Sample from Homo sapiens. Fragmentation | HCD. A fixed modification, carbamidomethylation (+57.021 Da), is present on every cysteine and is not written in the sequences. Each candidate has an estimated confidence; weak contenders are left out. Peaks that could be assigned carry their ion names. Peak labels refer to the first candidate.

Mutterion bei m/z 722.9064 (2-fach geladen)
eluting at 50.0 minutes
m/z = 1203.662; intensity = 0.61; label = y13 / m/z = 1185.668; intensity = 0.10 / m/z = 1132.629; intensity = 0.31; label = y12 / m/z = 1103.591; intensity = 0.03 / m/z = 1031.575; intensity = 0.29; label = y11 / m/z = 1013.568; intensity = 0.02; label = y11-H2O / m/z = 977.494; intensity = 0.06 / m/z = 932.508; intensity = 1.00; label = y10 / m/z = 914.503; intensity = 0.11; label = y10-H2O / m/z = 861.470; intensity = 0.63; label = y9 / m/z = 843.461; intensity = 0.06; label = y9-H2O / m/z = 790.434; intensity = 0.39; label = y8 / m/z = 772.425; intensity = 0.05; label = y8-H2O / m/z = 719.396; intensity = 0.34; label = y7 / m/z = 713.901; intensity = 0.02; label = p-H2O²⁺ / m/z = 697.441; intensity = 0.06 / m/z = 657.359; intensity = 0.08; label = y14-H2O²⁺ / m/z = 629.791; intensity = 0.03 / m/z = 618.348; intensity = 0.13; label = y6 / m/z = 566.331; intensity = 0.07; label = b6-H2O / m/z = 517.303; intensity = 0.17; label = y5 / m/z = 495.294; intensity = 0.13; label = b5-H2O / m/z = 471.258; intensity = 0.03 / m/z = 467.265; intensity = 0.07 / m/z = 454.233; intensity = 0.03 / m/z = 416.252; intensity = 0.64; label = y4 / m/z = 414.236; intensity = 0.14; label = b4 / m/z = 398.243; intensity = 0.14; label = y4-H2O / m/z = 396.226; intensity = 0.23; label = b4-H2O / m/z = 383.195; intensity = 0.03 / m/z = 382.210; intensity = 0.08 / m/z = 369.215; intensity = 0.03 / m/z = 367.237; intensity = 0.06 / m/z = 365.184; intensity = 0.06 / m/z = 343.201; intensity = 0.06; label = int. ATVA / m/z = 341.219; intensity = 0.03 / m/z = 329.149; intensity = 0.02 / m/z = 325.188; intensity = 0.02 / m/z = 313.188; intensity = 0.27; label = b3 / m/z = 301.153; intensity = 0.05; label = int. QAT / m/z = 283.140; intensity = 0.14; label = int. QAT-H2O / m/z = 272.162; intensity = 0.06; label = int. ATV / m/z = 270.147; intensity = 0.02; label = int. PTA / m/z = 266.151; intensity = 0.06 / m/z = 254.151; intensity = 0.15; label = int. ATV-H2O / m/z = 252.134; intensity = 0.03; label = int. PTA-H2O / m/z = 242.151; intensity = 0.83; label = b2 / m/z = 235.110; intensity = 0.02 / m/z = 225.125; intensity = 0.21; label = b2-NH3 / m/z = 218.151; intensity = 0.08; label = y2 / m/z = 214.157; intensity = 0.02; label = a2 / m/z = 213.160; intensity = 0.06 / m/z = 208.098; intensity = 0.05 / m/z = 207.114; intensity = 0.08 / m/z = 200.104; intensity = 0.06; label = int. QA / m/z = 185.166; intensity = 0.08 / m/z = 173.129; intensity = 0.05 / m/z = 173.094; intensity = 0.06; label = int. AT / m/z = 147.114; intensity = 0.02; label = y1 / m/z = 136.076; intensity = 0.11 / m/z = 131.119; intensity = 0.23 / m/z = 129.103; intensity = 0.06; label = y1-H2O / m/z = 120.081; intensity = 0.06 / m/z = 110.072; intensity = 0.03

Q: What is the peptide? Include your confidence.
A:
1. LQATVAAATTTPTAK | 99%

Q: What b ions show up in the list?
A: b2, b3 and b4.

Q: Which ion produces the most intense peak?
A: That's y10 at m/z 932.508, in other words the last 10 residues (AAATTTPTAK), charge 1+.

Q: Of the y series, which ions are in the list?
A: y1, y2, y4, y5, y6, y7, y8, y9, y10, y11, y12 and y13.